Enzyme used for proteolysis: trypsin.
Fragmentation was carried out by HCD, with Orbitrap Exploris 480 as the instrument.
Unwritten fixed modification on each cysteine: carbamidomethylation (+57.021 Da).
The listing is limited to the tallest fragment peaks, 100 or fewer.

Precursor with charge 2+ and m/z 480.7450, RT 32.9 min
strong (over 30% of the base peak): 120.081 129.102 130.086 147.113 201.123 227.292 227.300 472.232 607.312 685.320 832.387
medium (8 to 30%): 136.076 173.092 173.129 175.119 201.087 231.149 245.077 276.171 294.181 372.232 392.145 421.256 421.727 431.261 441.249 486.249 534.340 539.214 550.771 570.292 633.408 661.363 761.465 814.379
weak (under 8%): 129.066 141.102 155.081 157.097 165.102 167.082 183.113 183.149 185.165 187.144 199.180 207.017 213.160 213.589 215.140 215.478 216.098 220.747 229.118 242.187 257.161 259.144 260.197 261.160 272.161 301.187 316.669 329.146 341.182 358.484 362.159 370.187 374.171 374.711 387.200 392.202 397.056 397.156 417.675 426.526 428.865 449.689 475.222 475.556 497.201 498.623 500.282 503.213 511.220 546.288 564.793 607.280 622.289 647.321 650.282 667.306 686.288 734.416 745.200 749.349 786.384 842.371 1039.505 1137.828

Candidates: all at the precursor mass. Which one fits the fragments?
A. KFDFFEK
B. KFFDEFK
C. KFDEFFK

C

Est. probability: 99%
Peaks accounted for: y1-H2O (129.102), y6 (832.387), F immonium (120.081), precursor-NH3^2 (472.232), y1 (147.113), y5 (685.320), y1-NH3 (130.086), y2 (294.181), internal FDE (392.145), y3 (441.249), y4 (570.292), internal FDEF (539.214), b6 (814.379), b2 (276.171), b4-NH3 (503.213), a6 (786.384), b2-NH3 (259.144), b5-NH3 (650.282), b5 (667.306), b3-NH3 (374.171)